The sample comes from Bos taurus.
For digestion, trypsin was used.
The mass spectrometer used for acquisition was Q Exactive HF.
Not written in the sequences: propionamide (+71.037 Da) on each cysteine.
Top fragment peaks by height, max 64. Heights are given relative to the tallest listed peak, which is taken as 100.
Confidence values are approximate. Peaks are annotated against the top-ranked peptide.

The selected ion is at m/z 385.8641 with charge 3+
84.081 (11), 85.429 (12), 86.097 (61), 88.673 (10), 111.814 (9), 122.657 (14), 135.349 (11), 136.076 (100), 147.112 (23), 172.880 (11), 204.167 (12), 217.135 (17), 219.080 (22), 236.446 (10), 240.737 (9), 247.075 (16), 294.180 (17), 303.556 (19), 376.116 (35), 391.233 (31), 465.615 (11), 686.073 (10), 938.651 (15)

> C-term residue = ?
Residue: lysine (K).

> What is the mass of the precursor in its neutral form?
Multiplying (m/z − 1.00728) by 3 gives a neutral mass of 1154.570 Da.

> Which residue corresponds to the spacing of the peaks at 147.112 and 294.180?
Here the gap is 147.068, a match for phenylalanine (F) with its residue mass of 147.068.

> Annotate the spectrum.
147.112,y1
294.180,y2
391.233,y3
247.075,b2
376.116,b3
219.080,a2
84.081,imm K-NH3
86.097,imm L/I
136.076,imm Y

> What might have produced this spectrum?
DMELIYPFK, probability 0.98

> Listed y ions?
y1, y2 and y3.

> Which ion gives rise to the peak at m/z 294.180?
The peak at m/z 294.180 comes from y2, that is, the last 2 residues (FK), charge 1+.

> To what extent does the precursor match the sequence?
Calculated m/z 385.8633 implies an error of +2.0 ppm.